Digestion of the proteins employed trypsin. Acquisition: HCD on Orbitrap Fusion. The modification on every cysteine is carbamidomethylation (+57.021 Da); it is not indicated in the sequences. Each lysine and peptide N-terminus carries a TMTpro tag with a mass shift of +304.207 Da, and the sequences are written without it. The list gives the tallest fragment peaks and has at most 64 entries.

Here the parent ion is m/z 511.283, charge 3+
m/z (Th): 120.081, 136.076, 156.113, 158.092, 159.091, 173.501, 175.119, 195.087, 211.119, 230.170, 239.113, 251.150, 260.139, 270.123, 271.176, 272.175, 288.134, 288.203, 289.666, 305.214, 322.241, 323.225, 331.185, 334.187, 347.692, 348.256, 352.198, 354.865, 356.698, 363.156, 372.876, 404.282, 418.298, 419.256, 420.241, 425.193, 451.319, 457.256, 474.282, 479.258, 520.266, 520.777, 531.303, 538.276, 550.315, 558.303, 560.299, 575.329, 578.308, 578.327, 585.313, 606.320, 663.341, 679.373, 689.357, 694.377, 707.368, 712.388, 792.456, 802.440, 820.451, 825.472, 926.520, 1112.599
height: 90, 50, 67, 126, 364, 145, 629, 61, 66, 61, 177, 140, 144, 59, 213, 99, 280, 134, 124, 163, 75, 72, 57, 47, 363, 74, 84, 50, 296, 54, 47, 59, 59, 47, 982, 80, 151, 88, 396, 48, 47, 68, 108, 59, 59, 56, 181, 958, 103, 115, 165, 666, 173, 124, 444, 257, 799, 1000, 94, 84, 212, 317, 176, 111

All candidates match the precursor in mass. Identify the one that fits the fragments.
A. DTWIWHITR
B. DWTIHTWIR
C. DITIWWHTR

The peptide is DWTIHTWIR (B).

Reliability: confident, 99%
Peak assignments: 175.119 -> y1, 288.203 -> y2, 474.282 -> y3, 575.329 -> y4, 712.388 -> y5, 356.698 -> y5 2+, 825.472 -> y6, 926.520 -> y7, 1112.599 -> y8, 420.241 -> b1, 606.320 -> b2, 707.368 -> b3, 820.451 -> b4, 479.258 -> b5 2+, 158.092 -> y1-NH3, 271.176 -> y2-NH3, 457.256 -> y3-NH3, 558.303 -> y4-NH3, 694.377 -> y5-H2O, 347.692 -> y5-H2O 2+, 689.357 -> b3-H2O, 802.440 -> b4-H2O, 520.777 -> b6-H2O 2+, 578.327 -> a2, 792.456 -> a4, 211.119 -> int HT-CO, 239.113 -> int HT, 251.150 -> int IH, 260.139 -> int WT-CO, 270.123 -> int WT-H2O, 288.134 -> int WT, 334.187 -> int TIH-H2O, 352.198 -> int TIH, 425.193 -> int HTW, 538.276 -> int WTIH, 159.091 -> imm(W), 305.214 -> cleaved tag